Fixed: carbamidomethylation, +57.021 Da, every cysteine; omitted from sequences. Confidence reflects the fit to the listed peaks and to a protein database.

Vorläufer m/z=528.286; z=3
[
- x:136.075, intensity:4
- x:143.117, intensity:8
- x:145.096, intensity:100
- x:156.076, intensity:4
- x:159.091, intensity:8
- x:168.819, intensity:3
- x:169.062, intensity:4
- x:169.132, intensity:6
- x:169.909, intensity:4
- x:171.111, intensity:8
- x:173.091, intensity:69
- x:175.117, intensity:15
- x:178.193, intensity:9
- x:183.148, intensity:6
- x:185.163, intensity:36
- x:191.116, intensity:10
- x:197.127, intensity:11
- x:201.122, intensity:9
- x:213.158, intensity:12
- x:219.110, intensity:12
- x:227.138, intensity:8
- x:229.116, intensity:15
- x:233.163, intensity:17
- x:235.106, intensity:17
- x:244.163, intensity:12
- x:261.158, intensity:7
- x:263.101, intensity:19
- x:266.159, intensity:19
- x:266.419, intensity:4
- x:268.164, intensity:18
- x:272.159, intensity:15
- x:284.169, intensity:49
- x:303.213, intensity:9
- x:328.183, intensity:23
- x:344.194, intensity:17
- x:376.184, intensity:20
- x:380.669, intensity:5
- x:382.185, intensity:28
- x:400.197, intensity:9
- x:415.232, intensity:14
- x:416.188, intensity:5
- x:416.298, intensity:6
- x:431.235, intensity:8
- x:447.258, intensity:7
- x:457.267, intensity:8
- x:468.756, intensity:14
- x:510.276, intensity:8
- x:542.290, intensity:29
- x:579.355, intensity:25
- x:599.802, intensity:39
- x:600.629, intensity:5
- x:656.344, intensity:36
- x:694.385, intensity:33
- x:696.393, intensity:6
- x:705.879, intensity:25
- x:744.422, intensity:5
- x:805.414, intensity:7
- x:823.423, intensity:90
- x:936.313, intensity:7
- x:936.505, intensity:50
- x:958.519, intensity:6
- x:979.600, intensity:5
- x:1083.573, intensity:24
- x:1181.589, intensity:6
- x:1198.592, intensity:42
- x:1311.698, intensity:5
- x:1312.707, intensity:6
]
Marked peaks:
m/z 175.117: y1
m/z 303.213: y2
m/z 416.298: y3
m/z 579.355: y4
m/z 694.385: y5
m/z 823.423: y6
m/z 936.505: y7
m/z 468.756: y7^2+
m/z 1083.573: y8
m/z 542.290: y8^2+
m/z 1198.592: y9
m/z 599.802: y9^2+
m/z 656.344: y10^2+
m/z 705.879: y11^2+
m/z 173.091: b2
m/z 272.159: b3
m/z 805.414: y6-H2O
m/z 145.096: a2
m/z 244.163: a3
m/z 143.117: internal-AV-CO
m/z 171.111: internal-AV
m/z 185.163: internal-VL-CO
m/z 201.122: internal-LD-CO
m/z 213.158: internal-VL
m/z 229.116: internal-LD
m/z 233.163: internal-FI-CO
m/z 235.106: internal-DF-CO
m/z 261.158: internal-FI
m/z 263.101: internal-DF
m/z 328.183: internal-VLD
m/z 376.184: internal-LDF
m/z 136.075: immonium Y
Candidate sequences:
* TAVLDFIEDYLKR, probability 0.99
Elemental formula: C73H115N17O22; Intensity explained: 71%; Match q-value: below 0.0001; Neutral mass: 1581.836 Da; Stretches of unproven order: T1-A2

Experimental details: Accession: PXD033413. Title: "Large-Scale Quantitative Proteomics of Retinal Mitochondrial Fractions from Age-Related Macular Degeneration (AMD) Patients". This one is from Homo sapiens. Recorded for this sample: material: retinal pigment epithelium, organelle-enriched fraction; clinical group: early AMD (Minnesota Grading System stage 2). The peptides come from proteins digested with trypsin. MS/MS acquired on Orbitrap Fusion Lumos.